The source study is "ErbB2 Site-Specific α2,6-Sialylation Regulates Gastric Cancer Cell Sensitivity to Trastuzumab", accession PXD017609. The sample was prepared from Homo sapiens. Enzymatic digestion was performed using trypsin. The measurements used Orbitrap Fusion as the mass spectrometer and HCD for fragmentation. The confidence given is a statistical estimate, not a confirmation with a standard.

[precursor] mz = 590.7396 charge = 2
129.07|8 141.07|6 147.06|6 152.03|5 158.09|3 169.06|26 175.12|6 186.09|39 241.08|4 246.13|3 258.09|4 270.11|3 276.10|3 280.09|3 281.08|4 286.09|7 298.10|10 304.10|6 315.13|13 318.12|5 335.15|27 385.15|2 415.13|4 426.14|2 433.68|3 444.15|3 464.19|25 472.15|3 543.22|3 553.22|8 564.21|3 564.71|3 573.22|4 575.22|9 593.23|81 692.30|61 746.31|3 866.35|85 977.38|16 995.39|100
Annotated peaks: y1 (175.12); y2 (335.15); y3 (464.19); y4 (593.23); y5 (692.30); y6 (866.35); y6²⁺ (433.68); y7 (995.39); b2 (186.09); b3 (315.13); y2-NH3 (318.12); y4-H2O (575.22); y7-H2O (977.38); y8-H2O²⁺ (553.22); b2-NH3 (169.06); b3-NH3 (298.10); b4-NH3 (472.15); a2 (158.09); int(EC(pam)-CO) (276.10); int(EC(pam)-H2O) (286.09); int(EC(pam)) (304.10)
Potential peptides: {"GQEC(pam)VEEC(cam)R": "90%"}
Formula: C44H73N15O19S2
Monoisotopic mass: 1179.4649 Da
Intensity explained: 88%
Cleavages seen: 7 of 8
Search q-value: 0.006
Protein match: Receptor tyrosine-protein kinase erbB-2 (ERBB2, P04626)
Taxon: Homo sapiens
Neutral mass: 1179.465 Da